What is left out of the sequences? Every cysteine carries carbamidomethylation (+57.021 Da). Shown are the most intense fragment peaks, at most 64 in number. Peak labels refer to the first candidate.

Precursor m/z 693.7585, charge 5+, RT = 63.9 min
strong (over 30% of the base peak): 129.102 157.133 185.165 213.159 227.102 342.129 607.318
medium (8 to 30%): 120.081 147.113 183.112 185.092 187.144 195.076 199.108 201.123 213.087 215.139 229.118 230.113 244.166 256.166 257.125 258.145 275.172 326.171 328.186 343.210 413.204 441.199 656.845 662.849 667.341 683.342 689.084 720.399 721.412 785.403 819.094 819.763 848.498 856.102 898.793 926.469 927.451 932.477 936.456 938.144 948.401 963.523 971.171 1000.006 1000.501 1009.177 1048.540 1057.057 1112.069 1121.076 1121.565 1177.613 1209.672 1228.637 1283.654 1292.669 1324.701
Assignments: 120.08 = imm(F), 129.10 = y1-H2O+, 147.11 = y1+, 183.11 = int VT-H2O, 185.09 = int DP-CO, 185.17 = a2+, 187.14 = int TI-CO, 199.11 = int PE-CO, 201.12 = int VT, 213.09 = int DP, 213.16 = b2+, 215.14 = int TI, 227.10 = int PE, 229.12 = int LD, 230.11 = int TQ, 257.13 = int QQ, 258.15 = y2-NH3+, 275.17 = y2+, 326.17 = int LDP, 328.19 = b3+, 342.13 = int DPE, 441.20 = int DPEV, 607.32 = y5+, 662.85 = y11++, 720.40 = y6+, 785.40 = y19+++, 819.09 = y20+++, 848.50 = y7+, 927.45 = y15-NH3++, 938.14 = y23+++, 963.52 = y8+, 971.17 = y24+++, 1000.01 = y16++, 1000.50 = y16++ isotope, 1112.07 = y18-H2O++, 1121.08 = y18++, 1177.61 = y19++, 1209.67 = y10+, 1283.65 = y21-NH3++, 1324.70 = y11+
Assignment: VLDPEVTQQTIELKEECKDFVDKIGQFQK (0.99)
PTMs: only the fixed ones
Formula: C153H246N38O51S
Calculated mass: 3463.7545 Da
Precursor mass error: +0.5 ppm
Intensity explained: 72%
Backbone bonds with an ion: 16 of 28
From protein: Intraflagellar transport protein 20 homolog (IFT20, Q8IY31)
Position in protein: 21-49
Species: Homo sapiens
Precursor neutral mass: 3463.756 Da
Order taken from the database: V1-L2, P4-E5, T7-Q9, E12-L13, K14-K18, F20-V21, G25-F27

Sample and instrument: In terms of species, the sample is from Homo sapiens. Experimental condition: clinical group: histologically normal; time: fetal; material: ovary; extract: basic reversed-phase peptide fractionation; method: basic reversed-phase fractionation, LTQ Orbitrap Elite; fraction: 20. enzyme=trypsin. Frag. method: HCD.